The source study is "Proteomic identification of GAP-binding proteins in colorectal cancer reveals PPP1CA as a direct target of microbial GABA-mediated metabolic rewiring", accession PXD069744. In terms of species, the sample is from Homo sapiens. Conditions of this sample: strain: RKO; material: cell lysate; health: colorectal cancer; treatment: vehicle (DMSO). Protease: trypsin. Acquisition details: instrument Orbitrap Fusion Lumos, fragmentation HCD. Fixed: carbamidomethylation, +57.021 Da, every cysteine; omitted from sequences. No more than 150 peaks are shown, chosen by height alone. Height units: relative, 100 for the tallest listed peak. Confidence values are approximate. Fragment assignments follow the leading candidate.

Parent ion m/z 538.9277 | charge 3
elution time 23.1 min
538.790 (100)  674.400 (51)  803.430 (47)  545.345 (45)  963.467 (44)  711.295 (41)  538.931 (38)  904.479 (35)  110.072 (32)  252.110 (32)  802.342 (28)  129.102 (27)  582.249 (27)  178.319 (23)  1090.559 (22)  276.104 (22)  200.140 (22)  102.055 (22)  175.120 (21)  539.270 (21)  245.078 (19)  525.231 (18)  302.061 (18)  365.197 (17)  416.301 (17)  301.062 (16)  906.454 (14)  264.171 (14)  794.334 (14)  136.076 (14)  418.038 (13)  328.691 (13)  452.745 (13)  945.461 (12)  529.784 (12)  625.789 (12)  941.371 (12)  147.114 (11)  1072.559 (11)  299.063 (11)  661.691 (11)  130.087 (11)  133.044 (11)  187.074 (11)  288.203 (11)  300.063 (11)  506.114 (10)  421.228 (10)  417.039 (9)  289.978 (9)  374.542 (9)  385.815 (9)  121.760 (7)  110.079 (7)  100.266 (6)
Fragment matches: 102.055 E immonium, 110.072 H immonium, 133.044 C(cam) immonium, 175.120 y_1, 187.074 internal GE, 200.140 y_3-NH3 2+, 252.110 b_2, 264.171 y_4-H2O 2+, 288.203 y_2, 328.691 y_5-H2O 2+, 365.197 b_3, 416.301 y_3, 452.745 y_7 2+, 525.231 b_4, 545.345 y_4, 582.249 b_5, 625.789 y_10 2+, 711.295 b_6, 794.334 b_7-H2O, 803.430 y_6, 904.479 y_7, 941.371 b_8, 1090.559 y_9
Candidates, best first:
* HNLCGETEEEKIR - secure
PTMs: only the fixed ones
Matched intensity: 45%
Bonds covered: 11 of 12
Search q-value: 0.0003